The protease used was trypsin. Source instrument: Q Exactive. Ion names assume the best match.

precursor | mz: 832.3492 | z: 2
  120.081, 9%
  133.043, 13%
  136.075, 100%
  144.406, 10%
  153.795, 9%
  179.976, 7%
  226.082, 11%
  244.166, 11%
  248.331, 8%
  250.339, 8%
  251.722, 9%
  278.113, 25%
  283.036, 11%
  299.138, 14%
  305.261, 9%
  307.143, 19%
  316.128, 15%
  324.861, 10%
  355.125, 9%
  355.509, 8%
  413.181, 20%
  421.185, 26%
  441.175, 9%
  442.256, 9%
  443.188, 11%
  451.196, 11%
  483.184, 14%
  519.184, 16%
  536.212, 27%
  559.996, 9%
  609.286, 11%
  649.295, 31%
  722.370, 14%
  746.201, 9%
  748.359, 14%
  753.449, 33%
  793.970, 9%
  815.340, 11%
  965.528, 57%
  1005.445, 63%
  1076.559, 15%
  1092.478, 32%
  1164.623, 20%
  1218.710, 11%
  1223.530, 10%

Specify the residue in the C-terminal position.
Lysine (K)

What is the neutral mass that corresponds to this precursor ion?
Using (m/z − 1.00728) × 2, the mass is 1662.684 Da.

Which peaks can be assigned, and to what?
133.04 = immonium C(cam), 136.08 = immonium Y, 278.11 = b3, 307.14 = y2, 413.18 = a4, 421.19 = y3, 441.18 = b4, 519.18 = y4-NH3, 536.21 = y4, 649.30 = y5, 748.36 = y6, 1005.45 = y8, 1092.48 = y9

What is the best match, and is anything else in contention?
1. GGYYMSPC[Carbamidomethyl]VLDNC[Carbamidomethyl]K - firm

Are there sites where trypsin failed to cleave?
Missed cleavages: none.

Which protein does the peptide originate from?
Aldehyde dehydrogenase 9 family, member A1a, tandem duplicate 1 (ALDH9A1, A0A671UY79), residues 503 to 516.

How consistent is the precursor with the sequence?
m/z calculated: 832.3493. Resulting error: -0.1 ppm.

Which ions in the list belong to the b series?
b3 and b4.